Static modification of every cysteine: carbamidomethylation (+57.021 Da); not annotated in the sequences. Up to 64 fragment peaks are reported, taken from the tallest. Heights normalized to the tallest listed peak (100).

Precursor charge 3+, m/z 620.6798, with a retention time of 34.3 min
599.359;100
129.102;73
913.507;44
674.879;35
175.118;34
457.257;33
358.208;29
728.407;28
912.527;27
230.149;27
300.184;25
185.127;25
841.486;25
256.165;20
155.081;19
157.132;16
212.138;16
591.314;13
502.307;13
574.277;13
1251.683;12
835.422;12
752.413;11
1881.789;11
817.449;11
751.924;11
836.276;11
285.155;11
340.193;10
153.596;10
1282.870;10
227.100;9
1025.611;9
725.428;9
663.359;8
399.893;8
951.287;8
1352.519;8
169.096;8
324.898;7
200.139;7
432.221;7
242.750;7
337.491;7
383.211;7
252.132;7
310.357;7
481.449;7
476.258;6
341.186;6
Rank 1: TKQPGPPELAIEPAAGKR (prob. 99%)
PTMs: none; Chemical formula: C82H138N24O25; Calculated mass: 1859.0265 Da; Cleavages seen: 11 of 17; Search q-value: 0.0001; Protein: Pyruvate carboxylase subunit B (pycB, A0A0K2G978); Protein positions: 27-44; Stretches of unproven order: T1-K2, P4-G5, P7-E8, A14-K17
Fragment assignments: internal-PG = 155.081; internal-LA-CO = 157.132; internal-PA = 169.096; y1+ = 175.118; internal-LA = 185.127; b2-H2O+ = 212.138; internal-PE = 227.100; b2+ = 230.149; internal-PGP = 252.132; y6++ = 300.184; b3-H2O+ = 340.193; b3-NH3+ = 341.186; b3+ = 358.208; y5+ = 502.307; b6-H2O+ = 591.314; y6+ = 599.359; y13++ = 674.879; y7+ = 728.407; y15++ = 751.924; b8+ = 835.422; y8+ = 841.486; y9+ = 912.527; y10+ = 1025.611; y12+ = 1251.683

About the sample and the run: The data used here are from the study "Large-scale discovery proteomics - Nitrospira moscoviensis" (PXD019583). Sample source (organism): Nitrospira moscoviensis. Sample details: run type: fraction series; strain: M-1; genome: NZ_CP011801.1; material: cells; medium: NOB mineral salts medium with nitrite; setting: membrane bioreactor, steady state; extract: soluble protein fraction, high pH reversed-phase fractionated; fraction: high pH fraction 4. The peptides result from digestion with trypsin. The instrument used was Q Exactive.